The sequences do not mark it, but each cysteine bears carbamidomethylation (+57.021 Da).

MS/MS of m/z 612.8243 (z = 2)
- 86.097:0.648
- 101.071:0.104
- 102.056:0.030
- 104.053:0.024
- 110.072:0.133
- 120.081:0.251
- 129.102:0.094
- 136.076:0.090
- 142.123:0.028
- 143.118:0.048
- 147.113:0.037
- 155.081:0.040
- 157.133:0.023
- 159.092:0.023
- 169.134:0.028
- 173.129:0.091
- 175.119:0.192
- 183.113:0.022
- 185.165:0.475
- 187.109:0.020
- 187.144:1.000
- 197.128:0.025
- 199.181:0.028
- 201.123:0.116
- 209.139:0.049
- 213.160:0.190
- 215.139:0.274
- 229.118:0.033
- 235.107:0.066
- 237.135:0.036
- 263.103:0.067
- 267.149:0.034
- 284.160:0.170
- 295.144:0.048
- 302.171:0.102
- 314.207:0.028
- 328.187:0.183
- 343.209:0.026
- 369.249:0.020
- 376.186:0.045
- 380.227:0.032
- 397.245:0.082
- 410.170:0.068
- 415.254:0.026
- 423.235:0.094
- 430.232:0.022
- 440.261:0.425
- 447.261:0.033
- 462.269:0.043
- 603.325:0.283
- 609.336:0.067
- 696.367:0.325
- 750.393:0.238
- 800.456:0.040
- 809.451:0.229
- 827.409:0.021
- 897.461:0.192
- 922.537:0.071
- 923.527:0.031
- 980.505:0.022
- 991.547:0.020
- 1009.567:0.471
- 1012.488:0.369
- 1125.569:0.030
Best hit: VLDFFYPPAR
Match confidence: 99%
Modified residues: none
Molecular formula: C61H85N13O14
Monoisotopic mass: 1223.6339 Da
Mass error: +0.1 ppm
Cleavages seen: 8 of 9
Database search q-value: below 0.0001
Protein: Alpha-2-macroglobulin (MXAN_0585, Q1DES0)
Residues: 823-832
Taxon: Myxococcus xanthus
Neutral mass: 1223.634 Da
Residues the ladder does not order: P8-A9
Fragment ions:
- 175.119: y1
- 343.209: y3
- 440.261: y4
- 603.325: y5
- 750.393: y6
- 897.461: y7
- 1012.488: y8
- 1125.569: y9
- 213.160: b2
- 328.187: b3
- 423.235: y4-NH3
- 185.165: a2
- 201.123: LD-CO internal
- 229.118: LD internal
- 235.107: DF-CO internal
- 263.103: DF internal
- 267.149: FF-CO internal
- 295.144: FF internal
- 376.186: LDF internal
- 410.170: DFF internal
- 86.097: imm L/I
- 120.081: imm F
- 136.076: imm Y
Likely interfering peptide: TISLISFSTVR/2 at m/z 612.35, with b2 215.139, b3 302.171, b4 415.254, y4 462.269, y5 609.336, y6 696.367, y7 809.451, y8 922.537, y9 1009.567

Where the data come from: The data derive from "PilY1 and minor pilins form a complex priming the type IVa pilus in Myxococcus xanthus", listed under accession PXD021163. The sample was obtained from Myxococcus xanthus DK 1622. Recorded for this sample: strain: DK1622 derivative. The enzyme used for digestion was trypsin. These spectra were measured on Q Exactive.